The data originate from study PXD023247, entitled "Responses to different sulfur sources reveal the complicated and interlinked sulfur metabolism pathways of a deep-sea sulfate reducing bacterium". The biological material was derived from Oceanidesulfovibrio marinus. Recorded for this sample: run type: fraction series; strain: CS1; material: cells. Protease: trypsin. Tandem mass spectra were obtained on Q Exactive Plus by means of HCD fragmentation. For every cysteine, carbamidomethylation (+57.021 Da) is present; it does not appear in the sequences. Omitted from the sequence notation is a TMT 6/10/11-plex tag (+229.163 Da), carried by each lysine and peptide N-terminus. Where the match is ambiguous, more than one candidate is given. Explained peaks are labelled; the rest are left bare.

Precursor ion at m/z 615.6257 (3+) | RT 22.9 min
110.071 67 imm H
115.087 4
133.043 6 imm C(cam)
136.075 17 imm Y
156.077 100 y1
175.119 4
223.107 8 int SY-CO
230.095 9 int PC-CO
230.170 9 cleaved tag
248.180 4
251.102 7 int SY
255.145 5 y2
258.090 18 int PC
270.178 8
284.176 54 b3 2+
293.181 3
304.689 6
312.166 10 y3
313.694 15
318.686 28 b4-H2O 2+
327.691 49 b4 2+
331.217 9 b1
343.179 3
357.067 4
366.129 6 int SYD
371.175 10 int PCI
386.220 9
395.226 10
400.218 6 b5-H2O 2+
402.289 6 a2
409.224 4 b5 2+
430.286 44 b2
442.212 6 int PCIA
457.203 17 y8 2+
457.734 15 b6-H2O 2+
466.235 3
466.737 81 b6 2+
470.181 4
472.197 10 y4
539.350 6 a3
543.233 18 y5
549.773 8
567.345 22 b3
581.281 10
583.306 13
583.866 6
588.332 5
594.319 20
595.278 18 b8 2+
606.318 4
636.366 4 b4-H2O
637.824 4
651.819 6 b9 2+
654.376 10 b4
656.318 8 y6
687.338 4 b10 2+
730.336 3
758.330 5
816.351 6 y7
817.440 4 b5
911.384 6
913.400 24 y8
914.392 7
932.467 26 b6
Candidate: TVHSYDPCIACGVH (confident)
Calculated monoisotopic mass: 1843.8548 Da
Precursor mass error: +0.2 ppm
Specificity: one end was not made by the enzyme
Order not fixed by the main ion series: none